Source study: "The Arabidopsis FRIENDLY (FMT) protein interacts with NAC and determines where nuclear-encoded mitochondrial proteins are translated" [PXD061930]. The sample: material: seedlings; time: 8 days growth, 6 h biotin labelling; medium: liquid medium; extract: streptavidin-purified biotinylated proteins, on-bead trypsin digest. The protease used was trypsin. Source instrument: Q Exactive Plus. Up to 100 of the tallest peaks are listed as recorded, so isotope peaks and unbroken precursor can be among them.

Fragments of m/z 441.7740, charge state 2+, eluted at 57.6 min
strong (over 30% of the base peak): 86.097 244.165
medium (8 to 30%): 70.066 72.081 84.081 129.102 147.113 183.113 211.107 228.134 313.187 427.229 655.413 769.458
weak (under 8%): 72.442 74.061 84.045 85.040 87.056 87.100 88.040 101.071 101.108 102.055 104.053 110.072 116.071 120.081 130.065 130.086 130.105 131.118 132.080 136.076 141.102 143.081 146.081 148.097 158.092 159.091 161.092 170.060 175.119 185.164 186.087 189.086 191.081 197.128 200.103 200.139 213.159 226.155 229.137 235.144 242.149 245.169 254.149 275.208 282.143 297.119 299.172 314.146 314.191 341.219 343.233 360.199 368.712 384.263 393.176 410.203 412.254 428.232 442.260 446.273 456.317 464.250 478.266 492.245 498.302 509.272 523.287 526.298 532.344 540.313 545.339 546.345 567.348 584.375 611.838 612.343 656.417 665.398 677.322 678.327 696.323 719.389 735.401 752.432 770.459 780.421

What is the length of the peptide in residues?
It contains 8 residues.

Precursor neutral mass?
881.533 Da [(m/z − 1.00728) × 2].

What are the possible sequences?
- LNAQLVPK (high, 99%)

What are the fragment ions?
- imm(P), 70.066
- imm(V), 72.081
- imm(Q-17), 84.045
- imm(K-17), 84.081
- imm(L/I), 86.097
- imm(N), 87.056
- imm(L/I) 13C, 87.100
- imm(Q), 101.071
- imm(K), 101.108
- y1-18, 129.102
- y1-17, 130.086
- y1-18 13C, 130.105
- y1, 147.113
- int NA-28, 158.092
- int LV-28, 185.164
- int NA, 186.087
- int VP, 197.128
- int AQ, 200.103
- a2, 200.139
- b2-17, 211.107
- int LV, 213.159
- y2-18, 226.155
- b2, 228.134
- b2 13C, 229.137
- int QL, 242.149
- y2, 244.165
- y2 13C, 245.169
- b3-17, 282.143
- b3, 299.172
- int AQL, 313.187
- int NAQ, 314.146
- int AQL 13C, 314.191
- int QLV, 341.219
- y3, 343.233
- b4-17, 410.203
- int AQLV, 412.254
- b4, 427.229
- b4 13C, 428.232
- y4, 456.317
- b5-17, 523.287
- b5, 540.313
- y5-17, 567.348
- y5, 584.375
- y6, 655.413
- y6 13C, 656.417
- y7-17, 752.432
- y7, 769.458
- y7 13C, 770.459

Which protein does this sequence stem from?
Lipoyl-binding domain-containing protein (Q9LW10), residues 83 to 90 (not unique: other genes encoding it, 3).

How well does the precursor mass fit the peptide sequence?
The calculated value is m/z 441.7740, and the resulting error is 0.0 ppm.